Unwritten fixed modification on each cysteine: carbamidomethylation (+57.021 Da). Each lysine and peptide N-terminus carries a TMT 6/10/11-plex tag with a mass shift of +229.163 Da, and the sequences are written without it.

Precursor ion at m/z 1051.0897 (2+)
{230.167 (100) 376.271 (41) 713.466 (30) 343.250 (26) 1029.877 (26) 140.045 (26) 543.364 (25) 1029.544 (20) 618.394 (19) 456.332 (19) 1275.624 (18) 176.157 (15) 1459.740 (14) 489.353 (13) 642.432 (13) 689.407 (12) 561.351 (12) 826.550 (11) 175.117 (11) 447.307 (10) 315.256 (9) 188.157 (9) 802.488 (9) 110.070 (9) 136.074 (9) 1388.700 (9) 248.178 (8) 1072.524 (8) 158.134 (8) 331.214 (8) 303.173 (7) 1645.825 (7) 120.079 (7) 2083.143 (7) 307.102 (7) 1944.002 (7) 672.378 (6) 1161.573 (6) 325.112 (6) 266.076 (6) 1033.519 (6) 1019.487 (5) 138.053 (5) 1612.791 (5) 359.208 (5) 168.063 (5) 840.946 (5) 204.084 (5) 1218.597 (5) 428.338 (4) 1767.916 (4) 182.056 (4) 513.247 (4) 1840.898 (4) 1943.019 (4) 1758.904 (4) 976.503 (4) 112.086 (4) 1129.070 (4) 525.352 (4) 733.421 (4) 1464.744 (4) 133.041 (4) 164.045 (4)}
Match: LISVALGGQGNEN[Deamidated]ELK
Confidence: 98%
Runners-up: none
Mods: deamidation on N13 | Matched intensity: 54% | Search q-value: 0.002 | Taxon: Nematostella vectensis | Observed mass: 2100.165 Da
Peak labels: 376.27: y1 | 489.35: y2 | 618.39: y3 | 733.42: y4 | 976.50: y6 | 1033.52: y7 | 1161.57: y8 | 1218.60: y9 | 1275.62: y10 | 1388.70: y11 | 1459.74: y12 | 1645.83: y14 | 343.25: b1 | 456.33: b2 | 543.36: b3 | 642.43: b4 | 713.47: b5 | 826.55: b6 | 525.35: b3-H2O | 315.26: a1 | 428.34: a2 | 230.17: cleaved tag

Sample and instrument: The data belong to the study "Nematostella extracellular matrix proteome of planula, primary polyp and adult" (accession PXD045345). Sample: Nematostella vectensis. Sample details: material: decellularized mesoglea (extracellular matrix). Digestion was done with trypsin. Source instrument: Q Exactive.